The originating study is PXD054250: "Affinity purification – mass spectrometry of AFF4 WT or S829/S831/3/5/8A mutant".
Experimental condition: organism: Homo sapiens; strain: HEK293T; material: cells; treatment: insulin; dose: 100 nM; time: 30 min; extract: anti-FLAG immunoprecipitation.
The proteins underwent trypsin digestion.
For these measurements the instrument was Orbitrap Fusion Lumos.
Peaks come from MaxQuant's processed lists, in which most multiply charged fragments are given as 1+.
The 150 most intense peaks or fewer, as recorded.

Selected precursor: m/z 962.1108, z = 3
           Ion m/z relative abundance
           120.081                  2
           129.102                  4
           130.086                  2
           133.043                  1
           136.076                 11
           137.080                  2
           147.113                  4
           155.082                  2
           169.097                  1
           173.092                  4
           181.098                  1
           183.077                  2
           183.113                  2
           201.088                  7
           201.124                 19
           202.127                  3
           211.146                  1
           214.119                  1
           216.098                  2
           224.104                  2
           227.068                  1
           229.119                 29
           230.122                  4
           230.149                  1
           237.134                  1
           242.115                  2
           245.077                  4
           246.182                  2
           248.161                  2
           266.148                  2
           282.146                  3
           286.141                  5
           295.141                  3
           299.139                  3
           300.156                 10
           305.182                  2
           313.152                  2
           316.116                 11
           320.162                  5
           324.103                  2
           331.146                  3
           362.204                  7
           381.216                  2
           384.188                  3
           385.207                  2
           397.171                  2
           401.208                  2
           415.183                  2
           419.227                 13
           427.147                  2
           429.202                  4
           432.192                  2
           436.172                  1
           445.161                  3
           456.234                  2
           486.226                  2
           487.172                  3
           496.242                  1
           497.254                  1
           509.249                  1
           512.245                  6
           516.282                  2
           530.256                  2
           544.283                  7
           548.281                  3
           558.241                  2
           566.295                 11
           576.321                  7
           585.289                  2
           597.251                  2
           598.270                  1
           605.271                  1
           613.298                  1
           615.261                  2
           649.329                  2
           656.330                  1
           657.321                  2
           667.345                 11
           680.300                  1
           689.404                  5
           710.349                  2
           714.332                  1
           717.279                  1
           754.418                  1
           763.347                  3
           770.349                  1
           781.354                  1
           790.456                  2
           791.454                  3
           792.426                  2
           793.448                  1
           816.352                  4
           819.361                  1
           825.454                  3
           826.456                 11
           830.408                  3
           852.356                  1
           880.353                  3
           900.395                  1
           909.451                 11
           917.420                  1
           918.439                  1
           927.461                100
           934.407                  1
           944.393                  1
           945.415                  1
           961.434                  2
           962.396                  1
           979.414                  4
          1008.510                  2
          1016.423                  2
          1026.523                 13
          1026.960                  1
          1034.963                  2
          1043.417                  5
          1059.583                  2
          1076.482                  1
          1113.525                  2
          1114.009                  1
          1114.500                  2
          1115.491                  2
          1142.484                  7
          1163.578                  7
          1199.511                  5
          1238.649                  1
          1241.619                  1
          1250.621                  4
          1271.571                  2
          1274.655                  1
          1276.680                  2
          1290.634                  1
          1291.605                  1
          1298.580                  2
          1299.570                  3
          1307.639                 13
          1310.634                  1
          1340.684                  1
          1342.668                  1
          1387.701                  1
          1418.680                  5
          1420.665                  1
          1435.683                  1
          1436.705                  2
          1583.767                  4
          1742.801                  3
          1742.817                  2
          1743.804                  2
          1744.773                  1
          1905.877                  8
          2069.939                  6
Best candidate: VEAEDLGVYFC(+57.02)SQVTHVPWTFGGGTK (prob. 90%)
Mods: carbamidomethylation on C11
Calculated mass: 2883.3538 Da
Mass error: -15.0 ppm
Bonds covered: 11 of 25
Order not fixed by the main ion series: V1-E2, D5-G7, V8-W19
Ions assigned: b2 = 229.119; a2 = 201.124; y5 = 419.227; y6 = 566.295; immonium Y = 136.076; int(AED) = 316.116; y7 = 667.345; b3 = 300.156; y4 = 362.204; int(DLG) = 286.141; int(GVY) = 320.162; y1 = 147.113; b2 M+1 = 230.122; y1-H2O = 129.102; b4 = 429.202; y4-NH3++ = 173.092; y6-H2O = 548.281; b3-H2O = 282.146; int(EAED) = 445.161; a2 M+1 = 202.127; int(DLGV) = 385.207; y7-H2O = 649.329; y1-NH3 = 130.086; y11-NH3++ = 585.289; y2 = 248.161; y3 = 305.182; int(EDLG) = 415.183; immonium F = 120.081; int(GGT) = 216.098; immonium Y M+1 = 137.080; immonium C(cam) = 133.043; b7 = 714.332; y2-H2O = 230.149